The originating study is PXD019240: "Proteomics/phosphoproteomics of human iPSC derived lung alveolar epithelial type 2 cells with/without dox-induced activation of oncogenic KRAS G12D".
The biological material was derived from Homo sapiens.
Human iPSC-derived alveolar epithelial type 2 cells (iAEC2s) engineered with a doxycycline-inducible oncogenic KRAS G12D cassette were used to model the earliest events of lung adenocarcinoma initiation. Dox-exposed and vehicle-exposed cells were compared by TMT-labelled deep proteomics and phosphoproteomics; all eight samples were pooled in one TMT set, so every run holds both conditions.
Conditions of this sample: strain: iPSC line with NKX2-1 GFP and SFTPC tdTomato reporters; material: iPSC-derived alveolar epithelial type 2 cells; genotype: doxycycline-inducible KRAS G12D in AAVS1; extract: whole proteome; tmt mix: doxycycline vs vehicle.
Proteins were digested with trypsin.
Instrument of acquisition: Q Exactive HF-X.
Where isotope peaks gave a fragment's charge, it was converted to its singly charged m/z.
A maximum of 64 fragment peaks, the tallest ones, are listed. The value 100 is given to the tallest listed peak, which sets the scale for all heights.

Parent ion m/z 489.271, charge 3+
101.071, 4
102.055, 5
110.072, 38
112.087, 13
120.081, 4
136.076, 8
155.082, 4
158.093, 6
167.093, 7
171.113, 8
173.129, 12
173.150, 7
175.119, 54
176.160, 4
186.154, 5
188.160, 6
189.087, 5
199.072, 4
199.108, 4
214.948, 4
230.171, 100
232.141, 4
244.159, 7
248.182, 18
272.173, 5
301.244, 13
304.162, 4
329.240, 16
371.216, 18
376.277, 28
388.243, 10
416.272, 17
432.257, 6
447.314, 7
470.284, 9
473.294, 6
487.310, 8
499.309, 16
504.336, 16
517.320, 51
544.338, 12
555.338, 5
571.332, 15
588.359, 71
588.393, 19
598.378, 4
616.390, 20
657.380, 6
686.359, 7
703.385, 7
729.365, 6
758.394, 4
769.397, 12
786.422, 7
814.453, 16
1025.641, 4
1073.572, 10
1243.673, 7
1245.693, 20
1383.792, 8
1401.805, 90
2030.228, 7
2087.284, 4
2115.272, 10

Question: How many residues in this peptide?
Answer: 11 residues.

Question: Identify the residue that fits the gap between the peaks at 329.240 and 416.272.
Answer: Observed difference: 87.032. Matching residue: serine (S). Residue mass: 87.032.

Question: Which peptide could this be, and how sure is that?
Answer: (+229.16)-VSTVM(+15.99)DTVGRR
P(correct): 99%
Not ruled out: -

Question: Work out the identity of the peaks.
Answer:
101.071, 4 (?)
102.055, 5 (?)
110.072, 38 (?)
112.087, 13 (Imm-R-NH3)
120.081, 4 (?)
136.076, 8 (?)
155.082, 4 (?)
158.093, 6 (y1-NH3)
167.093, 7 (?)
171.113, 8 (?)
173.129, 12 (?)
173.150, 7 (?)
175.119, 54 (y1)
176.160, 4 (?)
186.154, 5 (?)
188.160, 6 (?)
189.087, 5 (?)
199.072, 4 (?)
199.108, 4 (?)
214.948, 4 (?)
230.171, 100 (intact tag)
232.141, 4 (?)
244.159, 7 (y4^2+)
248.182, 18 (?)
272.173, 5 (?)
301.244, 13 (a1)
304.162, 4 (?)
329.240, 16 (b1)
371.216, 18 (y3-NH3)
376.277, 28 (?)
388.243, 10 (y3)
416.272, 17 (b2)
432.257, 6 (?)
447.314, 7 (?)
470.284, 9 (y4-NH3)
473.294, 6 (?)
487.310, 8 (y4)
499.309, 16 (b3-H2O)
504.336, 16 (?)
517.320, 51 (b3)
544.338, 12 (?)
555.338, 5 (?)
571.332, 15 (y5-NH3)
588.359, 71 (y5)
588.393, 19 (a4)
598.378, 4 (b4-H2O)
616.390, 20 (b4)
657.380, 6 (?)
686.359, 7 (y6-NH3)
703.385, 7 (y6)
729.365, 6 (?)
758.394, 4 (?)
769.397, 12 (?)
786.422, 7 (y7-CH4SO)
814.453, 16 (b6-CH4SO)
1025.641, 4 (?)
1073.572, 10 (y10-CH4SO)
1243.673, 7 (?)
1245.693, 20 (?)
1383.792, 8 (?)
1401.805, 90 (?)
2030.228, 7 (?)
2087.284, 4 (?)
2115.272, 10 (?)

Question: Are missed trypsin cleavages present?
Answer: 1 in total, after R10.